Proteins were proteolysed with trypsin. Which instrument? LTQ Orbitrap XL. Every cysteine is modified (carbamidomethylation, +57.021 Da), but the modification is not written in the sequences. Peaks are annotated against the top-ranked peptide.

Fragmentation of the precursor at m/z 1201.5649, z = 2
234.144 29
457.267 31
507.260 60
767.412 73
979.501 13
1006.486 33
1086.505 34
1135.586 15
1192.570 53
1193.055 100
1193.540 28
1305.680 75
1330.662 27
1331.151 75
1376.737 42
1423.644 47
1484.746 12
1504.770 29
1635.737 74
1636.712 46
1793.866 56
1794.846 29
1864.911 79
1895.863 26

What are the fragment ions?
234.144 [y2 +SK], 507.260 [y4 +CL], 767.412 [y6 +FL], 979.501 [y8 +PD], 1135.586 [y9 +R], 1305.680 [y11 +GI], 1376.737 [y12 +A], 1504.770 [y13 +Q], 1793.866 [y15 +CE], 1864.911 [y16 +A], 1006.486 [y17²⁺ +F], 1423.644 [b13], 1635.737 [b15 +PD], 1895.863 [b17 +FL], 1192.570 [parent-H2O²⁺], 1193.055 [parent-NH3²⁺]

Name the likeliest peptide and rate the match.
TGTMFACEQAGIRPDFLCLSK (0.99)

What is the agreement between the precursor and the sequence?
Theory gives m/z 1201.5687; the error is then -3.2 ppm.

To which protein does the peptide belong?
Adenosylmethionine-8-amino-7-oxononanoate aminotransferase (bioA, Q88D44), residues 264 to 284.